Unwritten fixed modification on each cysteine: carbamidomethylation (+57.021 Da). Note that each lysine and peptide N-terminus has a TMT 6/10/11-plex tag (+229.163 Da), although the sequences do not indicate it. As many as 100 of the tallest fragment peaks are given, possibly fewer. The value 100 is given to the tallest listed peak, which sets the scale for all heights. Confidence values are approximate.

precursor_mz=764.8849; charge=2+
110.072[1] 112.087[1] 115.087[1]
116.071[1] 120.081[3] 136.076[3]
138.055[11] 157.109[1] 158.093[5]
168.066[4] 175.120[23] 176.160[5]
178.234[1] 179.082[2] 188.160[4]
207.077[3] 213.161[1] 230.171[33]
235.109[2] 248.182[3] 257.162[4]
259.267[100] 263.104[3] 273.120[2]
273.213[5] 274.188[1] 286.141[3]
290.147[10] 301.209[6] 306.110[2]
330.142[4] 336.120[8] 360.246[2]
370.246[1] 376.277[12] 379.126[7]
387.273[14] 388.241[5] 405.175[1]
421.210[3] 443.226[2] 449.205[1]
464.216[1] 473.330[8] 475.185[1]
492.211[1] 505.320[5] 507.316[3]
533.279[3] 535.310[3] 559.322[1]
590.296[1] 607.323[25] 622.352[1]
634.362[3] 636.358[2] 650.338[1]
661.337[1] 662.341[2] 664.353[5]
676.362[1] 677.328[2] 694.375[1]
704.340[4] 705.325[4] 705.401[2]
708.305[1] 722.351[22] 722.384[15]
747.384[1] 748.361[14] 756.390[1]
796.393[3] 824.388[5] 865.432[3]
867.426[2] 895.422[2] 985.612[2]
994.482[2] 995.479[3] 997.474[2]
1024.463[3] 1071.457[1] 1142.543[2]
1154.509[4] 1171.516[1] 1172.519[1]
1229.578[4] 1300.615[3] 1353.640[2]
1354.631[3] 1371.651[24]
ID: ASFECAEEK
ID confidence: probable, 90%
Modified residues: only the fixed ones | Intensity explained: 21% | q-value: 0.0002 | Protein: Putative phosphoesterase YjcG (yjcG, O31629) | Residues: 39-47 | Species: Bacillus subtilis | Observed mass: 1527.755 Da | Stretches of unproven order: none
Interpreted peaks: 120.081 imm. F, 230.171 tag ion, 273.213 a1, 301.209 b1, 360.246 a2, 376.277 y1, 388.241 b2, 505.320 y2, 507.316 a3, 535.310 b3, 634.362 y3, 636.358 a4, 664.353 b4, 705.401 y4, 796.393 a5, 824.388 b5, 865.432 y5, 867.426 a6, 895.422 b6, 994.482 y6, 1024.463 b7

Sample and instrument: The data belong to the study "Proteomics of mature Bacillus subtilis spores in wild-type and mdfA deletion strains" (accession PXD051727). Origin (species): Bacillus subtilis PY79. Recorded for this sample: strain: PY79; material: mature spores; extract: high pH reversed-phase peptide fraction; fraction: 1. Proteins were cut into peptides with trypsin. Note that the instrument was Orbitrap Fusion.